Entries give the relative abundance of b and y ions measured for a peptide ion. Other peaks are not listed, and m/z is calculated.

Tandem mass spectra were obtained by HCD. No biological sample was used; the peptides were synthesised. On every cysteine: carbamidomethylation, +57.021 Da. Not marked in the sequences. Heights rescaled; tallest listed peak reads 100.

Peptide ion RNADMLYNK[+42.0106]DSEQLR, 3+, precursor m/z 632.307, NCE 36
175.12, 28% "y1+"
288.20, 12% "y2+"
342.19, 5% "b3+"
416.26, 18% "y3+"
457.22, 95% "b4+"
545.30, 5% "y4+"
574.78, 10% "b9++"
588.26, 82% "b5+"
632.34, 100% "y5+"
701.34, 77% "b6+"
747.36, 74% "y6+"
864.40, 30% "b7+"
917.47, 33% "y7+"
978.45, 17% "b8+"
1031.51, 42% "y8+"
1194.57, 13% "y9+"

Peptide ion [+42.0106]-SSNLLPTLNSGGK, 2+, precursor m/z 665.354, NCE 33
147.11, 4% "y1+"
261.16, 2% "y3+"
331.12, 59% "b3+"
348.19, 6% "y4+"
387.21, 4% "y8++"
444.21, 37% "b4+"
462.23, 9% "y5+"
557.29, 1% "b5+"
575.31, 6% "y6+"
676.36, 5% "y7+"
755.39, 5% "b7+"
773.42, 100% "y8+"
868.48, 1% "b8+"
886.50, 22% "y9+"
999.58, 3% "y10+"

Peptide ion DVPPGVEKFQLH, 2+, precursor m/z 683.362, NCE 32
156.08, 26% "y1+"
215.10, 3% "b2+"
269.16, 4% "y2+"
479.26, 1% "y8++"
527.79, 21% "y9++"
544.29, 2% "y4+"
576.31, 100% "y10++"
625.85, 1% "y11++"
672.38, 1% "y5+"
801.43, 2% "y6+"
900.49, 2% "y7+"
957.52, 3% "y8+"
1054.57, 10% "y9+"
1151.62, 4% "y10+"

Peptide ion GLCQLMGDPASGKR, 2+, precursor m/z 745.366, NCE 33
171.11, 6% "b2+"
175.12, 18% "y1+"
331.14, 15% "b3+"
459.20, 6% "b4+"
572.29, 9% "b5+"
615.36, 100% "y6+"
660.31, 6% "y12++"
703.33, 4% "b6+"
730.38, 7% "y7+"
787.41, 34% "y8+"
918.45, 44% "y9+"
1031.53, 25% "y10+"
1159.59, 7% "y11+"